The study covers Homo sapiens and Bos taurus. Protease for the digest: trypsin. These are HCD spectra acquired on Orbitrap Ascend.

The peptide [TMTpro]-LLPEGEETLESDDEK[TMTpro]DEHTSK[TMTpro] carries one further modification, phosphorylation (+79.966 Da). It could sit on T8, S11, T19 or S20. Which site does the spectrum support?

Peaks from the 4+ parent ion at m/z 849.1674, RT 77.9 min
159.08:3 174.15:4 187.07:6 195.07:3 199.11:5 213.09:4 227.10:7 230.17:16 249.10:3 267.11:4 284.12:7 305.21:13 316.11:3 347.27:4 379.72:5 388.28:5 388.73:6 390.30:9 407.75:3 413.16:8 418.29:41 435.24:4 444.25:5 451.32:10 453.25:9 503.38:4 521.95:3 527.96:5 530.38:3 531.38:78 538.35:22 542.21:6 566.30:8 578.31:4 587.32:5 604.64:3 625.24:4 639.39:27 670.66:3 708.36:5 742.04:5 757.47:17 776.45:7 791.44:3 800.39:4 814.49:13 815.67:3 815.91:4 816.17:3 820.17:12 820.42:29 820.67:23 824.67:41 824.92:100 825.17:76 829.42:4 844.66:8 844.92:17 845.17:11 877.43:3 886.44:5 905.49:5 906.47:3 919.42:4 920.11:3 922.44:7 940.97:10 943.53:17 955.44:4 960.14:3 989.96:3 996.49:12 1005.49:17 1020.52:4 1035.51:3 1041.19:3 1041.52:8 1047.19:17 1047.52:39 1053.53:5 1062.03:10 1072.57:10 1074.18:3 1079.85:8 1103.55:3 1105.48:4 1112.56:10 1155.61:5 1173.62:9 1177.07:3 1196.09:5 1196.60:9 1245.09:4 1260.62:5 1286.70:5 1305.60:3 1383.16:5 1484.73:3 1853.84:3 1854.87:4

Placement on S11 fits y(11)²⁺ at 989.96, b(8) at 1173.62 and b(9) at 1286.70; placement on T8 does not. A fit to y(5)²⁺ at 453.25, y(9)³⁺ at 566.30 and y(3) at 639.39 is obtained with S11 and not with T19. There is a fit between y(5)²⁺ at 453.25, y(2) at 538.35 and y(3) at 639.39 and S11, and none between y(5)²⁺ at 453.25, y(2) at 538.35 and y(3) at 639.39 and S20. Modified at S11: [TMTpro]-LLPEGEETLES[Phospho]DDEK[TMTpro]DEHTSK[TMTpro].

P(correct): 99%
What each peak is: 451.32 = y(1) +K[TMTpro], 538.35 = y(2) +S, 639.39 = y(3) +T, 776.45 = y(4) +H, 388.73 = y(4)²⁺, 905.49 = y(5) +E, 453.25 = y(5)²⁺, 1020.52 = y(6) +D, 791.44 = y(8)²⁺ +EK[TMTpro], 527.96 = y(8)³⁺, 566.30 = y(9)³⁺ +D, 604.64 = y(10)³⁺ +D, 989.96 = y(11)²⁺ +S[Phospho], 418.29 = b(1) +[TMTpro]-L, 531.38 = b(2) +L, 757.47 = b(4) +PE, 814.49 = b(5) +G, 943.53 = b(6) +E, 1072.57 = b(7) +E, 1173.62 = b(8) +T, 1286.70 = b(9) +L, 1245.09 = b(16)²⁺, 379.72 = y(4)-H2O²⁺, 444.25 = y(5)-H2O²⁺, 940.97 = y(11)-H3PO4²⁺, 1005.49 = y(12)-H3PO4²⁺, 1062.03 = y(13)-H3PO4²⁺, 1112.56 = y(14)-H3PO4²⁺, 1177.07 = y(15)-H3PO4²⁺, 1383.16 = y(19)-H3PO4²⁺, 1155.61 = b(8)-H2O, 1196.09 = b(16)-H3PO4²⁺, 1260.62 = b(17)-H3PO4²⁺, 390.30 = a(1), 503.38 = a(2), 824.67 = precursor-H3PO4⁴⁺, 844.66 = precursor-H2O⁴⁺, 844.92 = precursor-NH3⁴⁺, 159.08 = int. EG-CO, 187.07 = int. EG, 199.11 = int. PE-CO, 227.10 = int. PE, 249.10 = int. EH-H2O, 267.11 = int. EH, 284.12 = int. PEG, 316.11 = int. EGE, 413.16 = int. PEGE, 542.21 = int. PEGEE, 305.21 = tag ion, 824.92 = precursor-H3PO4⁴⁺ 13C, 825.17 = precursor-H3PO4⁴⁺ 13C2, 845.17 = precursor-NH3⁴⁺ 13C, 1196.60 = b(16)-H3PO4²⁺ 13C